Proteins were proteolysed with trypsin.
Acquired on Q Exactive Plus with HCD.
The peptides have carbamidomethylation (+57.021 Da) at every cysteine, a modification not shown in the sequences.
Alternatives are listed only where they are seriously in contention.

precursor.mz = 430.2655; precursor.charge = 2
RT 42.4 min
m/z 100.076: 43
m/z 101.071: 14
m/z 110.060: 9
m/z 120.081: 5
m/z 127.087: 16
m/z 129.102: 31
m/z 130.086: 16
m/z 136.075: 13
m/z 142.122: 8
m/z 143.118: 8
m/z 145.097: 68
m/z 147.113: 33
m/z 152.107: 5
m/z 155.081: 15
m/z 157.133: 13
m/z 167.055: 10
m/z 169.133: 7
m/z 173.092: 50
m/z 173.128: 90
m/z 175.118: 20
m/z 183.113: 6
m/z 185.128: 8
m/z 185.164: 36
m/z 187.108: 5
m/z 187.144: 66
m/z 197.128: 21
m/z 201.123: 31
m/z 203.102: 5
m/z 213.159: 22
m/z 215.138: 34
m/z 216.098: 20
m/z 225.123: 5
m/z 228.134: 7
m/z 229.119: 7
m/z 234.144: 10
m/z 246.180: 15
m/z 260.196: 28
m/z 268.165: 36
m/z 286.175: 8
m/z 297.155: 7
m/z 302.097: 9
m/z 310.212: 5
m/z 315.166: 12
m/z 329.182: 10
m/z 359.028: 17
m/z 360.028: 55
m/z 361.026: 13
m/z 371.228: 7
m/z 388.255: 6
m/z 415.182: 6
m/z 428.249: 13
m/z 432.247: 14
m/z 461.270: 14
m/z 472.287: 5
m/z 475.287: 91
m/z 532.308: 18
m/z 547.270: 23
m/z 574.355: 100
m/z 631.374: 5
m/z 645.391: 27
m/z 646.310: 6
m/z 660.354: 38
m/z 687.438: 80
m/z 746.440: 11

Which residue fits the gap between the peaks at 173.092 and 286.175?
The step is 113.083; leucine or isoleucine (L/I) has residue mass 113.084 and matches it.

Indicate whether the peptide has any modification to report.
No.

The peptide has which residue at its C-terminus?
K, lysine.

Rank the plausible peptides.
* ATLVSQLK | secure

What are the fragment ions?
{"101.07": "immonium Q", "129.10": "y1-H2O", "130.09": "y1-NH3", "145.10": "a2", "147.11": "y1", "155.08": "b2-H2O", "173.09": "b2", "260.20": "y2", "268.17": "b3-H2O", "286.18": "b3", "297.16": "int. VSQ-H2O", "315.17": "int. VSQ", "329.18": "int. SQL", "371.23": "y3-NH3", "388.26": "y3", "428.25": "int. LVSQ", "475.29": "y4", "574.36": "y5", "687.44": "y6"}

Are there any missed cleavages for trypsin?
Zero.